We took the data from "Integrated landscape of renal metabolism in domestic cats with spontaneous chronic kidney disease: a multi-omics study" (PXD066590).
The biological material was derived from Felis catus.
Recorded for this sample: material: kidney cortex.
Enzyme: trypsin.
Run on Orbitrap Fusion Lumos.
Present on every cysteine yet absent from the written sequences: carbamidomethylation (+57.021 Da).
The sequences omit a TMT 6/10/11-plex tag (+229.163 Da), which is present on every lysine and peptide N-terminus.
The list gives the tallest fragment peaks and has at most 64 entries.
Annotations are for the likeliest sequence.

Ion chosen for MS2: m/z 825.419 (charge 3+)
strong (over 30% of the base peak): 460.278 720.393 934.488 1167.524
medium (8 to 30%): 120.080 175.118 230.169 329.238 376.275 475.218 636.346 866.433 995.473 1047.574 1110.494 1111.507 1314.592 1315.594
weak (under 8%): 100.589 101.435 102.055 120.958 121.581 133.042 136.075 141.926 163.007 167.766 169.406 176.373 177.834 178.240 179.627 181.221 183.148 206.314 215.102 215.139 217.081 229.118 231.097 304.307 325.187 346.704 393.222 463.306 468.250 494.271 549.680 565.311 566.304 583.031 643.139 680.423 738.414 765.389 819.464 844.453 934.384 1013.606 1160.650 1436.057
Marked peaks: 102.055 [imm. E], 120.080 [imm. F], 136.075 [imm. Y], 175.118 [y1], 215.102 [VD internal], 229.118 [DI internal], 230.169 [cleaved tag], 231.097 [ET internal], 329.238 [b1], 393.222 [y3], 460.278 [b2], 475.218 [PYVD internal], 494.271 [y4], 565.311 [y5], 636.346 [y6], 720.393 [b4], 765.389 [y7], 819.464 [b5], 866.433 [y8], 934.488 [b6], 995.473 [y9], 1047.574 [b7], 1110.494 [y10], 1111.507 [y10 isotope], 1160.650 [b8], 1167.524 [y11], 1314.592 [y12], 1315.594 [y12 isotope]
Possible identities:
#1 VMPYVDILFGN[Deamidated]ETEAATFAR (confidence 0.99)
Theoretical neutral mass: 2473.2402 Da
Backbone bonds with an ion: 17 of 19
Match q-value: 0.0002
Protein: Adenosine kinase (ADK, A0ABI8A0C3)
Protein positions: 259-278
Stretches of unproven order: P3-Y4, F18-A19